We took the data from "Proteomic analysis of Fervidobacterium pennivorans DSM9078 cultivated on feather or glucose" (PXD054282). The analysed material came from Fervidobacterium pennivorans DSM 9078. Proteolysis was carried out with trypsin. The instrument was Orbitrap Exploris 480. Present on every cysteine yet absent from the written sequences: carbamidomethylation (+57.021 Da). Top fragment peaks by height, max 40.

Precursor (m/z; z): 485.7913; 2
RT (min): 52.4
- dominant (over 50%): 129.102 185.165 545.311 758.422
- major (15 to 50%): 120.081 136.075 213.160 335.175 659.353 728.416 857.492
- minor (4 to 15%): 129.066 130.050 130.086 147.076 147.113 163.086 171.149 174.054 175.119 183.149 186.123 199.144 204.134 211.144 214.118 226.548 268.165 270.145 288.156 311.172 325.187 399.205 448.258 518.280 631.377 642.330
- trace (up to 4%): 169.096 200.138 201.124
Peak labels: 129.102 y1-H2O; 130.086 y1-NH3; 147.113 y1; 171.149 internal VV-CO; 183.149 internal PI-CO; 185.165 a2; 186.123 internal VN-CO; 199.144 internal VV; 211.144 internal PI; 213.160 b2; 214.118 internal VN; 268.165 internal PIG; 311.172 internal VNP; 325.187 internal NPI; 335.175 y3; 399.205 internal PIGM; 448.258 y4; 545.311 y5; 642.330 y6-NH3; 659.353 y6; 758.422 y7; 857.492 y8
Proposed sequence: IVVNPIGMK
Confidence: 98%
PTMs: none
Share of listed intensity explained: 74%
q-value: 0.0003
From protein: Cell division protein FtsA (Ferpe_0379, H9UAH6)
Position in protein: 143-151
Measured neutral mass: 969.568 Da